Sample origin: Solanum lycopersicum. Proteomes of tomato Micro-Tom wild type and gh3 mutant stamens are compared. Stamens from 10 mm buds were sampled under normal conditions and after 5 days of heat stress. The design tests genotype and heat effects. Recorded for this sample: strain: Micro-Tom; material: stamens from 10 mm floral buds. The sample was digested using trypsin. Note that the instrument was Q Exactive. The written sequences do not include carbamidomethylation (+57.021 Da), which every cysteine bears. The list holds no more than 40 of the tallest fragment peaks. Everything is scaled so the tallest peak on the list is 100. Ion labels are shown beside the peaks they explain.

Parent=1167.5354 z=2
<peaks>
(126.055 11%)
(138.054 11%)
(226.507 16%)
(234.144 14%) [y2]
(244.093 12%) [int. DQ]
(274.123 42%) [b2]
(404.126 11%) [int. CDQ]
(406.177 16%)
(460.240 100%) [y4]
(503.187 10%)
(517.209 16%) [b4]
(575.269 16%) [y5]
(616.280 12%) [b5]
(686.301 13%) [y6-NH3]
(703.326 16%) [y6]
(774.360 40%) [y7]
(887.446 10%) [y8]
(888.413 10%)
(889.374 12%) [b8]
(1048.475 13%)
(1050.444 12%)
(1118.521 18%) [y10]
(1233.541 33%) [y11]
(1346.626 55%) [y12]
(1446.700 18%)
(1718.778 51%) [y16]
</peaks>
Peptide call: LCDQVSDAVLDACLAQDPESK
ID confidence: 99%
Modified residues: only the fixed ones | Chemical formula: C95H156N26O38S2 | Monoisotopic mass: 2333.0515 Da | Error: +2.0 ppm | Matched intensity: 80% | Neutral mass: 2333.056 Da | Order not fixed by the main ion series: L1-C2, D3-Q4, S6-A8, A12-C13, P18-E19, S20-K21